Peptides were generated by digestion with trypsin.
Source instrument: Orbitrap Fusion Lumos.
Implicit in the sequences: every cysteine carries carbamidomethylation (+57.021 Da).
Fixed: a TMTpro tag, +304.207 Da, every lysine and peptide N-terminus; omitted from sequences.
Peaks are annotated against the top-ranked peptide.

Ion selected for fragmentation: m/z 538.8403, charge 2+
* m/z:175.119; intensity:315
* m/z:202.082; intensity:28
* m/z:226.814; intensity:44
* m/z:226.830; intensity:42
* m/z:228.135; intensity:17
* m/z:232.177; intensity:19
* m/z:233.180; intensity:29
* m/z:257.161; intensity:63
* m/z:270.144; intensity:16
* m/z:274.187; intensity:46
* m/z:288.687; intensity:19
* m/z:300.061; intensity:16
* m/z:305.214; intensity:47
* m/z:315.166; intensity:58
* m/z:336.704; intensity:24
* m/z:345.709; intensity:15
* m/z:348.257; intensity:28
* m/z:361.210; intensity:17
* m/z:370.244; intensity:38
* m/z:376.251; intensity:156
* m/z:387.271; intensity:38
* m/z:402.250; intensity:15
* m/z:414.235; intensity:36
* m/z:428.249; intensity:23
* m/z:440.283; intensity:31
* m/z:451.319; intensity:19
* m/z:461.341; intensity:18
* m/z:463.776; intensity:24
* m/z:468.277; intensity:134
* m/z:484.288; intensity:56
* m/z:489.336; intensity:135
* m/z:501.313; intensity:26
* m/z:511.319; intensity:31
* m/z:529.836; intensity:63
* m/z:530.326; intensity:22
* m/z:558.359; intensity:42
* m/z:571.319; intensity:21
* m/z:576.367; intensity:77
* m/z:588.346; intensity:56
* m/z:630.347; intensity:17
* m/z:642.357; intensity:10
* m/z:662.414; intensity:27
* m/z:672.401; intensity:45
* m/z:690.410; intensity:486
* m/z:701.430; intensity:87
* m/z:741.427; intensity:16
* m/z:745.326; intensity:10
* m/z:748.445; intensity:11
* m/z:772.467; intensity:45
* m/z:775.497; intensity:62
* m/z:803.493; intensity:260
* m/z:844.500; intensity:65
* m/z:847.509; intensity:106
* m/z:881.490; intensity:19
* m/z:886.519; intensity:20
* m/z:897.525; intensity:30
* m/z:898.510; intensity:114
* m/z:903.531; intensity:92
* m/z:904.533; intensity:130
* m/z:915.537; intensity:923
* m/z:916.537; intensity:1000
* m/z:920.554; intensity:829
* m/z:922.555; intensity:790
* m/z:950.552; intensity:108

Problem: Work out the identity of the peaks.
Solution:
y1 175.119
y2-NH3 257.161
y2 274.187
whole tag 305.214
internal-ISN 315.166
a1 348.257
y3-NH3 370.244
b1 376.251
y3 387.271
internal-SNLV 414.235
internal-ISNL 428.249
a2 461.341
y4-NH3 484.288
b2 489.336
y4 501.313
precursor-H2O(2+) 529.836
precursor-NH3(2+) 530.326
b3-H2O 558.359
y5-NH3 571.319
b3 576.367
y5 588.346
a4 662.414
b4-H2O 672.401
b4 690.410
y6 701.430
a5 775.497
b5 803.493

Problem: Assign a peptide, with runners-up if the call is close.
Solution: AISNLVR (99%)

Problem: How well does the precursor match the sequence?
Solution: Calc. m/z 538.8410, error -1.3 ppm.